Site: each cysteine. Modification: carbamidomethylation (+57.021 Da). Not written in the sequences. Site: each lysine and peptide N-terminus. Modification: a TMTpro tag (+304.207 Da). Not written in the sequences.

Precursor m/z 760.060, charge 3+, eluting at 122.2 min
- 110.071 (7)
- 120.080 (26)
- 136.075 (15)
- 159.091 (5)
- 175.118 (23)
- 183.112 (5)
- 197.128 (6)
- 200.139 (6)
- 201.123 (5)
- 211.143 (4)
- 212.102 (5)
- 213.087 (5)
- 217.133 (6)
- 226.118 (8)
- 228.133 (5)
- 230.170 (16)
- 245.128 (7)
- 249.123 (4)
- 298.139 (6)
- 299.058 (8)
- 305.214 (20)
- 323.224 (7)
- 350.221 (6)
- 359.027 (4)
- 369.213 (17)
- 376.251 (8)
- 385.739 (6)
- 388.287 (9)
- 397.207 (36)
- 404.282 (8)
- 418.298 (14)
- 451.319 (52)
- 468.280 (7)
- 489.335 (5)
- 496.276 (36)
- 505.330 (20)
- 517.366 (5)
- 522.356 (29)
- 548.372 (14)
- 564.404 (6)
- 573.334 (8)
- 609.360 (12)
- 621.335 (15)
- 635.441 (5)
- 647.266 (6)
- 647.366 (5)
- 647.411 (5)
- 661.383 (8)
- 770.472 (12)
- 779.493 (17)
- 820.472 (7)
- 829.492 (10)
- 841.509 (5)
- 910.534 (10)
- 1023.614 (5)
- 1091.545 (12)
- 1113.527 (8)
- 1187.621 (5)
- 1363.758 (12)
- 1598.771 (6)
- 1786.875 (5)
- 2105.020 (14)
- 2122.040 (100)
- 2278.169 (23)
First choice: VFEVSLADLQNDEVAFR with a sodium ion in place of a proton (+21.982 Da); the site is not settled
Confidence in the match: toss-up
Fragment assignments: [(120.080, "immonium F"), (175.118, "y1"), (305.214, "tag ion"), (404.282, "b1"), (621.335, "y5"), (1091.545, "y9"), (1187.621, "b8"), (1598.771, "y14"), (1786.875, "b13"), (2278.169, "prec")]

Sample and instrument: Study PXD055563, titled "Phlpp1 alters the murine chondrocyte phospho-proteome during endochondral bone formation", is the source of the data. Species sampled: Mus musculus. Conditions of this sample: material: chondrocytes; extract: total protein (unenriched); fraction: 02. Proteolytic enzyme: trypsin. For these measurements the instrument was Orbitrap Fusion Lumos.